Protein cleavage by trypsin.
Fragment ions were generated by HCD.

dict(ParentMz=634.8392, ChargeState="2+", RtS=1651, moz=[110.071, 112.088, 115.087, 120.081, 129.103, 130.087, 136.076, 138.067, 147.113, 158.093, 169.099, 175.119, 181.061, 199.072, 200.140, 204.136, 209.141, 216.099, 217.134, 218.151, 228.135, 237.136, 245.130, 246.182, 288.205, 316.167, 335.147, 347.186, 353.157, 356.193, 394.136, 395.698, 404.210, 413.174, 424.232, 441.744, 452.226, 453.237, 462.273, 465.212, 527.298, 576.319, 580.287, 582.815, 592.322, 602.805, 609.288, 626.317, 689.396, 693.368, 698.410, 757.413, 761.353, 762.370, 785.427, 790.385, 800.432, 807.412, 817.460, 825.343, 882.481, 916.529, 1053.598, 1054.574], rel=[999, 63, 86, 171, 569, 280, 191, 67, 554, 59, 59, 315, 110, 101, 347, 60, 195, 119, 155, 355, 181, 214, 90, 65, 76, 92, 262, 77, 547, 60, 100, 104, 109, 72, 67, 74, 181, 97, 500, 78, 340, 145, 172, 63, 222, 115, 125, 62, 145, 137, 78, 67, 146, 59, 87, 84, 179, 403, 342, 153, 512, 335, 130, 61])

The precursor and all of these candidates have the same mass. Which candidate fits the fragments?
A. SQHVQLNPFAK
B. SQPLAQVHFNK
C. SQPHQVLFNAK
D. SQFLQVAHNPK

It is A, SQHVQLNPFAK. b and y ions matched: 17 for A, 4 for B, 5 for C and 4 for D.

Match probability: 99%
Assigned peaks:
  147.113 y(1)+
  218.151 y(2)+
  462.273 y(4)+
  576.319 y(5)+
  689.396 y(6)+
  817.460 y(7)+
  916.529 y(8)+
  1053.598 y(9)+
  527.298 y(9)++
  216.099 b(2)+
  353.157 b(3)+
  452.226 b(4)+
  580.287 b(5)+
  693.368 b(6)+
  347.186 b(6)++
  807.412 b(7)+
  404.210 b(7)++
  129.103 y(1)-H2O+
  130.087 y(1)-NH3+
  200.140 y(2)-H2O+
  800.432 y(7)-NH3+
  582.815 y(10)-NH3++
  199.072 b(2)-NH3+
  335.147 b(3)-H2O+
  790.385 b(7)-NH3+
  395.698 b(7)-NH3++
  424.232 a(4)+
  209.141 internal HV-CO
  217.134 internal PF-CO
  228.135 internal VQ
  237.136 internal HV
  245.130 internal PF
  316.167 internal PFA
  356.193 internal QLN
  110.071 immonium H
  120.081 immonium F